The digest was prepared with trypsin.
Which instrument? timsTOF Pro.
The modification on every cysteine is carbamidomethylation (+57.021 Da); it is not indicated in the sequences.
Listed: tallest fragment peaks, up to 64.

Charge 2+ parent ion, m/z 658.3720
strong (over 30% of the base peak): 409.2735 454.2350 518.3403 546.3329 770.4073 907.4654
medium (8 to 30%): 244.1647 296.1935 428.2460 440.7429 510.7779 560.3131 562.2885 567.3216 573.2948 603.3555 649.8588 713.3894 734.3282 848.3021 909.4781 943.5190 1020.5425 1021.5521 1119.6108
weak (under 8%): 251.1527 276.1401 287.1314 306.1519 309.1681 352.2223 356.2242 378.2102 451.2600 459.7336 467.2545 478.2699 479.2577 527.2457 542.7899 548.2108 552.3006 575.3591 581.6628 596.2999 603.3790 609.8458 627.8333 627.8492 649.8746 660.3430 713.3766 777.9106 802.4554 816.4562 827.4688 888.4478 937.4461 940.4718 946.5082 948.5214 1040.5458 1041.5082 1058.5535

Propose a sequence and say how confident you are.
PVVLHGPQALER
Estimated confidence: almost certain, 99%

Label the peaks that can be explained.
m/z 770.4073: y7
m/z 907.4654: y8
m/z 546.3329: b5
m/z 409.2735: b4
m/z 454.2350: y8(2+)
m/z 518.3403: a5
m/z 1021.5521: y9 M+1
m/z 296.1935: b3
m/z 1020.5425: y9
m/z 1119.6108: y10
m/z 560.3131: y10(2+)
m/z 649.8588: prec-NH3(2+)
m/z 713.3894: y6
m/z 510.7779: y9(2+)
m/z 603.3555: b6
m/z 287.1314: y2-NH3
m/z 609.8458: y11(2+)
m/z 575.3591: a6

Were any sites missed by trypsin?
No.

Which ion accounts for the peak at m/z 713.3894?
The peak at m/z 713.3894 is the ion y6, which here means the last 6 residues (PQALER), charge 1+.

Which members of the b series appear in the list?
b3, b4, b5 and b6.

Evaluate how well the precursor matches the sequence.
From the calculated m/z, 658.3777, an error of -8.6 ppm follows.